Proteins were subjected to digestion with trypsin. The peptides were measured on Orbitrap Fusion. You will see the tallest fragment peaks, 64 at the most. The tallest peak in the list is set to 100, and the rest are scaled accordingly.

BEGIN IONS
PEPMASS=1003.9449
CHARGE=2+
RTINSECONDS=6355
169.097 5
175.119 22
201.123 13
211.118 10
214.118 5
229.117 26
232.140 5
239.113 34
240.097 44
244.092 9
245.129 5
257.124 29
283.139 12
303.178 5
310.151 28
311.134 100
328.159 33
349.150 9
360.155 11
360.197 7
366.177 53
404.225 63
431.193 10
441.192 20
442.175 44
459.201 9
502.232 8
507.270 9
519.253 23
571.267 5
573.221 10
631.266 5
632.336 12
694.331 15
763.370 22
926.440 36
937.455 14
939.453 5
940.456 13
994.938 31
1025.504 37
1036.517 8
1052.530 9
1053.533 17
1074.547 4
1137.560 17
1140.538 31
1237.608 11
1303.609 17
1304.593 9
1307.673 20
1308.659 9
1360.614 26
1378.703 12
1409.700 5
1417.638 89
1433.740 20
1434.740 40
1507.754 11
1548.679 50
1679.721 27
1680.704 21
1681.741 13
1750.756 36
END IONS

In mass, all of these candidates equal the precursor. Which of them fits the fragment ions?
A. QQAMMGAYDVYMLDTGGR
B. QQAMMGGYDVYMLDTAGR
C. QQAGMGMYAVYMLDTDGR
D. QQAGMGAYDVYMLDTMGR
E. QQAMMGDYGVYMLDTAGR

Answer: B

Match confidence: 0.99
Ions assigned: 175.119: y1, 232.140: y2, 303.178: y3, 404.225: y4, 519.253: y5, 632.336: y6, 763.370: y7, 926.440: y8, 1025.504: y9, 1140.538: y10, 1303.609: y11, 1360.614: y12, 1417.638: y13, 1548.679: y14, 1679.721: y15, 1750.756: y16, 257.124: b2, 328.159: b3, 459.201: b4, 239.113: b2-H2O, 240.097: b2-NH3, 310.151: b3-H2O, 311.134: b3-NH3, 441.192: b4-H2O, 442.175: b4-NH3, 994.938: precursor-H2O++, 360.155: MLD internal
Likely also present: DLVNEPANVLTTTEFANR (2+), giving 229.117: b2, 360.197: y3, 507.270: y4, 939.453: y8, 1052.530: y9, 1433.740: y13